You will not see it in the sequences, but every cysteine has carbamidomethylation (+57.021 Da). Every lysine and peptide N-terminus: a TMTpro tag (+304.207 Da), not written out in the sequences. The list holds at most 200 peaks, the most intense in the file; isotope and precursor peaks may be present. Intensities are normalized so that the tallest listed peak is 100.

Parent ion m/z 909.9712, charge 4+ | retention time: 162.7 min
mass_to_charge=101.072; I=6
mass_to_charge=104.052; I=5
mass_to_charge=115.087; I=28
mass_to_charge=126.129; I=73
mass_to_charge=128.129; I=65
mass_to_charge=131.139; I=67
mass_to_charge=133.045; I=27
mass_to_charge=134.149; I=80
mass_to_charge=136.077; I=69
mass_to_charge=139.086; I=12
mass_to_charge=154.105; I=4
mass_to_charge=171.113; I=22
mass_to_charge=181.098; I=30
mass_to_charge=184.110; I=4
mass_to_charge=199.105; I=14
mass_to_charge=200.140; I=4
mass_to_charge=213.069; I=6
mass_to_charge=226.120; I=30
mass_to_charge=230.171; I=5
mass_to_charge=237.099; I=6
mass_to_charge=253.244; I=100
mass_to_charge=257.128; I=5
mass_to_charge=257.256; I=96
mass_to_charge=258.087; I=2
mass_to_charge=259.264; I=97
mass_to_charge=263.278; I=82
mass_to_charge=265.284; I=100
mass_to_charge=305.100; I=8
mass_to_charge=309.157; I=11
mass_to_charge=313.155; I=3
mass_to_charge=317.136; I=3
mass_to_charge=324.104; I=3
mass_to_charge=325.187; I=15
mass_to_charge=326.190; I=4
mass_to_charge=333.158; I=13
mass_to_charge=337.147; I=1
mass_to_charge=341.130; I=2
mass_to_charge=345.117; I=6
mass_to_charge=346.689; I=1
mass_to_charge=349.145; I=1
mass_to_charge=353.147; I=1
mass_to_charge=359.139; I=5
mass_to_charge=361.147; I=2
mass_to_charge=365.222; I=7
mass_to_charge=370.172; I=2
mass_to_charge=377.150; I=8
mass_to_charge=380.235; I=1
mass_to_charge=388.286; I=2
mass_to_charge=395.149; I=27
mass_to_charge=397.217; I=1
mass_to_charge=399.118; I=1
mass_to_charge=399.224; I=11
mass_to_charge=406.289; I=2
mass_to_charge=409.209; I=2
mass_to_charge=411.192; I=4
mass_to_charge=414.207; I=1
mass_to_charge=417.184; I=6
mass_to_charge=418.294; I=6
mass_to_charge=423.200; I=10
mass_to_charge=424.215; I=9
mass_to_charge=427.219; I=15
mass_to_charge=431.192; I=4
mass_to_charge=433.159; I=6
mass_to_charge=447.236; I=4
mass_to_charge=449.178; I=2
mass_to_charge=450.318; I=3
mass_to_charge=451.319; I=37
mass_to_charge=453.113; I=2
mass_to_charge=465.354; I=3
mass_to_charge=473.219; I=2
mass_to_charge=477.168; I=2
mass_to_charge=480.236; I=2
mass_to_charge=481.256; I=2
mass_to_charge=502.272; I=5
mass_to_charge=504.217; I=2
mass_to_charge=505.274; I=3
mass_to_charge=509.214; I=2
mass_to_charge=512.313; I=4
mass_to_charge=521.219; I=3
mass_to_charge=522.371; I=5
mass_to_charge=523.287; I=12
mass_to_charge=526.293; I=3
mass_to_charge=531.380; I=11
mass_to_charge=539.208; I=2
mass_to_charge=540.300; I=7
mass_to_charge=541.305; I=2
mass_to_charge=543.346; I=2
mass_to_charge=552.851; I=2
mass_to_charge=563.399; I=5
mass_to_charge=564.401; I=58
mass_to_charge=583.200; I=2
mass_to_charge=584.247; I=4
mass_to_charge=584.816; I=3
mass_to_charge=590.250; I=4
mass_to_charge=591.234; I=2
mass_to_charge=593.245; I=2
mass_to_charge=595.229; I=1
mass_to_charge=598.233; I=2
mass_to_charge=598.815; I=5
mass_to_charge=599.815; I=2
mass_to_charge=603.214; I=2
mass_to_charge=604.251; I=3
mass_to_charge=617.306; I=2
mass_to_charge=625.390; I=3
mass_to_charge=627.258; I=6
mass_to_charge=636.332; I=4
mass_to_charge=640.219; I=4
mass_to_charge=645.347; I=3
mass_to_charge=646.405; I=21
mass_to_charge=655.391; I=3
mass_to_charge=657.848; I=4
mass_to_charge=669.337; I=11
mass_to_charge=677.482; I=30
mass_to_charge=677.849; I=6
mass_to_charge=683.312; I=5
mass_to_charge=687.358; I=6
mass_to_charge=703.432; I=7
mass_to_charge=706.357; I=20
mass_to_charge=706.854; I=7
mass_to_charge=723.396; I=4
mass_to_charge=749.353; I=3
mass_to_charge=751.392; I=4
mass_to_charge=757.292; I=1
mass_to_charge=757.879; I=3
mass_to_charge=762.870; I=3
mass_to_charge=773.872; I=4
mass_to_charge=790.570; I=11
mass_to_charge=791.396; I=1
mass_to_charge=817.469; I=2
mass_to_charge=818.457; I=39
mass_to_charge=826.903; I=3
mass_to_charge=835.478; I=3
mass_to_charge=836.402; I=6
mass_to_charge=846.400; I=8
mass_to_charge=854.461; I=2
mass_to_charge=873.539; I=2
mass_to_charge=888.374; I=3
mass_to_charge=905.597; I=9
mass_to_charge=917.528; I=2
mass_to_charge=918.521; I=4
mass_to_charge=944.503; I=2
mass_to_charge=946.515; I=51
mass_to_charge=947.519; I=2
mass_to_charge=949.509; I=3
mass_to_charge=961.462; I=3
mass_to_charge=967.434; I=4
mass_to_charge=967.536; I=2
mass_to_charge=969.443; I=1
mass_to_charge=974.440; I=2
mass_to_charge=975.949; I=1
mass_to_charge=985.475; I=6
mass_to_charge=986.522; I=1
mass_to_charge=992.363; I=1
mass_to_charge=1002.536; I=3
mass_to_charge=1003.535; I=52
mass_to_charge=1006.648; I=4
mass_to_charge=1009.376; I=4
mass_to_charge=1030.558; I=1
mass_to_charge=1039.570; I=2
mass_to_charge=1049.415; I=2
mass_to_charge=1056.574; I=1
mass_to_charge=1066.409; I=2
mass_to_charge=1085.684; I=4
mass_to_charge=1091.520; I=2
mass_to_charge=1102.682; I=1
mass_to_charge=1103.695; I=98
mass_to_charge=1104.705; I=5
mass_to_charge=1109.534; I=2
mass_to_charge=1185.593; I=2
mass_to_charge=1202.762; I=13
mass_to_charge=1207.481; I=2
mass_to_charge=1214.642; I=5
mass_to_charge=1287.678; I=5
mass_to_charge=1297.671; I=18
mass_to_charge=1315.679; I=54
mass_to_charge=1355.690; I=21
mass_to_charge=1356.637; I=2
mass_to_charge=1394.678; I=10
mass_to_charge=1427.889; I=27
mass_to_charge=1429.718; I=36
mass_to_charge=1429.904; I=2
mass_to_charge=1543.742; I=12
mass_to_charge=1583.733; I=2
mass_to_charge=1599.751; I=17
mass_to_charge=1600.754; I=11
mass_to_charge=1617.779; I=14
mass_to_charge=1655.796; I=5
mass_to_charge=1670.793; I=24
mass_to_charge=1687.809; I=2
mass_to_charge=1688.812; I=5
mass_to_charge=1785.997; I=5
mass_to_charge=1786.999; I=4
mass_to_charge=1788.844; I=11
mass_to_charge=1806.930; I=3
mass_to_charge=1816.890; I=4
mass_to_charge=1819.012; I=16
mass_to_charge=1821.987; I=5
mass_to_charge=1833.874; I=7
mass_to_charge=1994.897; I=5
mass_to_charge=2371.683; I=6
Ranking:
- LLDGDQGPNTGGMGAYCPTPQVPTDLLLK: secure
Modified residues: only the fixed ones
Formula: C147[13C]14H260N36[15N]4O50S2
Precursor error: -7.4 ppm
Matched intensity: 54%
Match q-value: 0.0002
Neutral mass: 3635.856 Da
Peak assignments:
y1 +K 451.319
y2 +L 564.401
y3 +L 677.482
y4 +L 790.570
y5 +D 905.597
y6 +T 1006.648
y7 +P 1103.695
y8 +V 1202.762
y10 +PQ 1427.889
y13 +CPT 1785.997
b1 +L 418.294
b2 +L 531.380
b3 +D 646.405
b4 +G 703.432
b5 +D 818.457
b6 +Q 946.515
b7 +G 1003.535
b9 +PN 1214.642
b10 +T 1315.679
b12 +GG 1429.718
b14 +MG 1617.779
b15 +A 1688.812
y7-H2O 1085.684
y7-H2O(2+) 543.346
y16-NH3(2+) 1030.558
b7-NH3 986.522
b10-H2O 1297.671
b11-NH3 1355.690
b13-NH3 1543.742
b14-H2O 1599.751
b15-H2O 1670.793
b16-H2O 1833.874
b17-NH3 1994.897
a6 918.521
a10 1287.678
int. PT-CO 171.113
int. PT-H2O 181.098
int. PT 199.105
int. PQ 226.120
int. PQV 325.187
int. CPT 359.139
int. GPNT 370.172
int. PTPQ 424.215
int. PTDL 427.219
int. PTPQV 523.287
int. PTDLL 540.300
Imm-Q 101.072
Imm-M 104.052
Imm-Y 136.077
reporter ion 126.129
reporter ion 128.129
reporter ion 131.139
reporter ion 134.149
int. PQV+i 326.190
int. PTDLL+i 541.305
b6+i 947.519
y7+i 1104.705
b14-H2O+i 1600.754
y13+i 1786.999

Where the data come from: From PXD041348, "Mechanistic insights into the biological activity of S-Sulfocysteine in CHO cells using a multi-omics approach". The material is from Cricetulus griseus. The protease used was trypsin. Acquisition instrument: timsTOF Pro.